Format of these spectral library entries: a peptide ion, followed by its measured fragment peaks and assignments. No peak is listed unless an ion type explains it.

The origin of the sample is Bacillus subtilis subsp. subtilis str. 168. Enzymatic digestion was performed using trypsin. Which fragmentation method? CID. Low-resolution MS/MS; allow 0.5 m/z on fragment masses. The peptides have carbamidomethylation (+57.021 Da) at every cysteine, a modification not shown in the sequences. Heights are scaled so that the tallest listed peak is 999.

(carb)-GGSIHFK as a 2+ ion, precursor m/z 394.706
120.1	79	imm F
147.1	78	y1
294.2	297	y2
316.3	93	y5^2
340.1	63	b4-H2O
344.7	234	y6^2
358.2	152	b4
385.6	999	precursor-H2O^2
431.3	154	y3
495.3	231	b5
544.4	140	y4
631.4	66	y5
642.3	161	b6
688.4	79	y6
P(correct): 0.85

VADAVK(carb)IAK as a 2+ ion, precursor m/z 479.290
147.1	99	y1
171.0	102	b2
286.2	118	b3
331.3	70	y3
357.2	104	b4
456.3	284	b5
470.1	999	precursor-H2O^2
502.3	269	y4
601.4	217	y5
672.4	188	y6
783.5	79	a8
787.5	934	y7
794.4	97	b8-NH3
811.4	601	b8
812.5	269	b8+i
858.5	118	y8
P(correct): 0.90